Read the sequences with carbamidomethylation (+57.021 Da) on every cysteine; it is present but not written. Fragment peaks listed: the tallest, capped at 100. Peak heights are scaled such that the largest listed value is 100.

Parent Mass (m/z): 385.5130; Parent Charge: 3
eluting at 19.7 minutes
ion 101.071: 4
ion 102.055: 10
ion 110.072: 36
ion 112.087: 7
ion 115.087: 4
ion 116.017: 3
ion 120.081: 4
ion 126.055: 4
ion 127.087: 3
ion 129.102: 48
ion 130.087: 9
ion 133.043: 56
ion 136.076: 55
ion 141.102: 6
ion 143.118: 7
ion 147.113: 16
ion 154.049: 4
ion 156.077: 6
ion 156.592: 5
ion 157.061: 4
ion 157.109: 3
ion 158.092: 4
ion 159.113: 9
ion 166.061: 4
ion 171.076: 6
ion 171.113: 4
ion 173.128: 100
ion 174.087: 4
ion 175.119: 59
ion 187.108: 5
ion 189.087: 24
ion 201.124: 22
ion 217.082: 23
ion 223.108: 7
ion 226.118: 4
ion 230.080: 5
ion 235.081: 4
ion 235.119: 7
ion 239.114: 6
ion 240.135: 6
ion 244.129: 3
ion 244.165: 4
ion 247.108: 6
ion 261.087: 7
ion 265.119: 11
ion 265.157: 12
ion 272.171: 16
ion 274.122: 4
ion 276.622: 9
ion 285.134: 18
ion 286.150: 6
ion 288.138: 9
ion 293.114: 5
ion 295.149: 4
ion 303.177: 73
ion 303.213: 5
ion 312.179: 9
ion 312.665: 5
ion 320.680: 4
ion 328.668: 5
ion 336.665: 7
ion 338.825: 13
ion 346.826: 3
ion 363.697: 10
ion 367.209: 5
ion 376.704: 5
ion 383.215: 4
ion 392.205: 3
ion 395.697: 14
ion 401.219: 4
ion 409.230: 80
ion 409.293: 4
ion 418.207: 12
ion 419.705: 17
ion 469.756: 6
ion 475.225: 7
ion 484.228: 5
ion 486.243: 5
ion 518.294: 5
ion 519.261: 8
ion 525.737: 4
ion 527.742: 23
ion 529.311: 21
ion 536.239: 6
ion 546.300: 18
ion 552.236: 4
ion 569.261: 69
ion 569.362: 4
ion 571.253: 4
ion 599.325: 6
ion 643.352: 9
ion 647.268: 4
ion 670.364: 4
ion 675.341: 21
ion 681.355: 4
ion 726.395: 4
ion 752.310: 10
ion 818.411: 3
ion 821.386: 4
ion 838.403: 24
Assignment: NSYM[+15.9949]NPERK
Confidence: 90%
Mods: oxidation on M4
Calculated monoisotopic mass: 1153.5186 Da
Mass error: -1.2 ppm
Neutral mass: 1153.517 Da
Stretches of unproven order: N1-Y3, P6-E7
Marked peaks: immonium E = 102.055 | immonium R-NH3 = 112.087 | y1-H2O = 129.102 | y1-NH3 = 130.087 | immonium Y = 136.076 | y1 = 147.113 | a2 = 174.087 | y4++ = 265.157 | y2 = 303.213 | y6-CH4SO++ = 363.697 | y6++ = 395.697 | y4 = 529.311 | y5 = 643.352
Looks chimeric with: VSEYEKDQR/3 at m/z 385.19, with y1 = 175.119 | b2 = 187.108 | y2 = 303.177 | y3 = 418.207 | y4 = 546.300 | y5 = 675.341 | y6 = 838.403

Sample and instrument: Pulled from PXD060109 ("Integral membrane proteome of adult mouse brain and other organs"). The analysed material came from Mus musculus. The sample: genotype: wild type; material: lung; extract: integral membrane fraction (carbonate-extracted); time: adult. The proteins were cleaved with trypsin.